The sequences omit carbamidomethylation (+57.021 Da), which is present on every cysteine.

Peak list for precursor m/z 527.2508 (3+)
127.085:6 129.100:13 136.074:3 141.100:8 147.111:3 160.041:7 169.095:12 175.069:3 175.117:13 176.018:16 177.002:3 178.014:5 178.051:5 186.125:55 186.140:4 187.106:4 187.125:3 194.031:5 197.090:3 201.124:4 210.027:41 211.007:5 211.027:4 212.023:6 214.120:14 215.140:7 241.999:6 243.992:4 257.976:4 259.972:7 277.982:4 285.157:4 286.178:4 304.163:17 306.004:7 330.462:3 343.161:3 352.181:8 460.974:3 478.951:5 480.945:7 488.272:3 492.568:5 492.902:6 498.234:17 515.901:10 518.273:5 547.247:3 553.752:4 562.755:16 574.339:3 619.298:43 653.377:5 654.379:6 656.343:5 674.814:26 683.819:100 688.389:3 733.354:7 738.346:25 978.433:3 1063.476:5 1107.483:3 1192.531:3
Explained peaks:
  683.82 y10++
  186.13 a2
  619.30 y9++
  674.81 y10-H2O++
  498.23 y7++
  304.16 y2
  562.76 y8++
  214.12 b2
  175.12 y1
  352.18 y5++
  733.35 y11++
  553.75 y8-H2O++
  343.16 b3
  978.43 y7-NH3
  547.25 y4
  197.09 b2-NH3
  1107.48 y8-NH3
Possible peptides:
  NVELEYERNEER | 0.99
Chemical formula: C65H102N20O26
Calculated mass: 1578.7274 Da
Precursor error: +2.0 ppm
Cleavages seen: 9 of 11
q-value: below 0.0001
Observed mass: 1578.731 Da

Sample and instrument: The digest was prepared with trypsin. Data were collected on Q Exactive.